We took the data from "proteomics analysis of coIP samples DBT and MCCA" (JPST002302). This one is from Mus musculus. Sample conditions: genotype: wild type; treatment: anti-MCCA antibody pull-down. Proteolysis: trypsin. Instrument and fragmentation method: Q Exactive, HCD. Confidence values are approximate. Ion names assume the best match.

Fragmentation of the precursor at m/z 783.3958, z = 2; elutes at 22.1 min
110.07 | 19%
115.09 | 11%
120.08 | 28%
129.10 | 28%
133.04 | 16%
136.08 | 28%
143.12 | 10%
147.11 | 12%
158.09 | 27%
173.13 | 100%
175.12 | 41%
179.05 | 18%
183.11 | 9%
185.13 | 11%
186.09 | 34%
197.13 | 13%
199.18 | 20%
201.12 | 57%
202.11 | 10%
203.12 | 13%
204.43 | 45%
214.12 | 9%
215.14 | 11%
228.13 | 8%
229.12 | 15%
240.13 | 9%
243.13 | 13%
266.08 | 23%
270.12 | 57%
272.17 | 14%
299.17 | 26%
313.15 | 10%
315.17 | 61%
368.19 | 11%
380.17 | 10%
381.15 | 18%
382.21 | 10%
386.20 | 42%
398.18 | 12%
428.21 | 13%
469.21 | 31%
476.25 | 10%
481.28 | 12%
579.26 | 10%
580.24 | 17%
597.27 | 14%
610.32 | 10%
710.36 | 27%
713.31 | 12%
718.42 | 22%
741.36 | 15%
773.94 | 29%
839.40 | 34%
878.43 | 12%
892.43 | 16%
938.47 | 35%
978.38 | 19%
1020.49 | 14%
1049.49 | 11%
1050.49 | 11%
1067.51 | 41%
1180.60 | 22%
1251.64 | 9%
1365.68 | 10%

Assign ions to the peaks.
270.12 y2 +HN; 398.18 y3 +Q; 469.21 y4 +A; 597.27 y5 +Q; 710.36 y6 +L; 839.40 y7 +E; 938.47 y8 +V; 1067.51 y9 +E; 1180.60 y10 +L; 1251.64 y11 +A; 1365.68 y12 +N; 201.12 b2 +TV; 315.17 b3 +N; 386.20 b4 +A; 380.17 y3-18; 381.15 y3-17; 580.24 y5-17; 1049.49 y9-18; 1050.49 y9-17; 183.11 b2-18; 368.19 b4-18; 481.28 b5-18; 610.32 b6-18; 173.13 a2; 158.09 NA-28 internal; 185.13 AL internal; 186.09 NA internal; 214.12 VN internal; 215.14 LE-28 internal; 229.12 EV internal; 243.13 LE internal; 299.17 NAL internal; 428.21 NALE internal; 110.07 immonium H

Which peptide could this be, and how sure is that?
TVNALEVELQAQHN 99%

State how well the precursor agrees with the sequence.
The expected m/z is 783.3995, making the error -4.8 ppm.

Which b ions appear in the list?
b2, b3 and b4.

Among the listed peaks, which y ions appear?
y2, y3, y4, y5, y6, y7, y8, y9, y10, y11 and y12.